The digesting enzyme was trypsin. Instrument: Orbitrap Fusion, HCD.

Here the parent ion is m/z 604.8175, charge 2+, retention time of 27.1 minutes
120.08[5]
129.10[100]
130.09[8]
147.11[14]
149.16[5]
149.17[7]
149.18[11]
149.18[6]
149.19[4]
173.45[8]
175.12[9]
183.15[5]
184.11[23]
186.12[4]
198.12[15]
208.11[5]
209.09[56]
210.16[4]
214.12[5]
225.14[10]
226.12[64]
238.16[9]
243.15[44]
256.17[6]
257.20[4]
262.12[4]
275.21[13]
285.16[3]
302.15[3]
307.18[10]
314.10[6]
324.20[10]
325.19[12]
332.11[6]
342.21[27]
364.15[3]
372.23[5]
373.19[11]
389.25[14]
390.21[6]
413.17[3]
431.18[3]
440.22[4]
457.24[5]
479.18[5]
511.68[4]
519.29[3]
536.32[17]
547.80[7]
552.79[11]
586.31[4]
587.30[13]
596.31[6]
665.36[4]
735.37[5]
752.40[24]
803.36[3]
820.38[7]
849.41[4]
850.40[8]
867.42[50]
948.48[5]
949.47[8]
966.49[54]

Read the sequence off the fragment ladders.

The precursor ion (m/z 604.8175, charge 2+) has a neutral mass of 1207.620 Da.

y ladder as read from the C-terminus, with water plus a proton (19.018) as the base:
y1 147.11: +128.09 = K
y2 275.21: +128.10 = K
y3 389.25: +114.04 = N
y4 536.32: +147.07 = F
y5 665.36: +129.04 = E
y6 752.40: +87.04 = S
y7 867.42: +115.02 = D
y8 966.49: +99.07 = V
The gap from the last y ion to the whole peptide (MH+) is 242.14, which corresponds to maybe E + L/I, or K + N; order not shown

The b-ion series, read from the N-terminus, with a start of 1.007 (one proton):
b2 243.15: +242.14 = maybe E + L/I, or K + N; order not shown
b3 342.21: +99.06 = V
b4 457.24: +115.03 = D
b ion 820.38: +363.14 = residues not identified by this step
Last b ion to whole peptide (MH+, less water): 370.24 = residues not identified by this step

Combined: {242.14}VDSEFNKK. These steps give only the mass of each gap.

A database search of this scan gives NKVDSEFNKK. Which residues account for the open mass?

242.14 Da is NK, whose residues add up to 242.138.
The whole peptide comes to 1207.620 Da, against 1207.620 measured.

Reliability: very strong
Peaks accounted for:
129.10 y1-H2O
226.12 b2-NH3
966.49 y8
867.42 y7
243.15 b2
342.21 b3
752.40 y6
536.32 y4
147.11 y1
389.25 y3
275.21 y2
325.19 b3-NH3
324.20 b3-H2O
225.14 b2-H2O
130.09 y1-NH3
949.47 y8-NH3
850.40 y7-NH3
547.80 y9++
820.38 b7
314.10 int(DSE-H2O)
390.21 int(FNK)
332.11 int(DSE)
596.31 prec-NH3++
372.23 y3-NH3
948.48 y8-H2O
120.08 immonium F
735.37 y6-NH3
479.18 int(DSEF)
457.24 b4
849.41 y7-H2O
440.22 b4-NH3
257.20 y2-H2O
665.36 y5
262.12 int(FN)
519.29 y4-NH3
431.18 int(VDSE)
803.36 b7-NH3
364.15 int(SEF)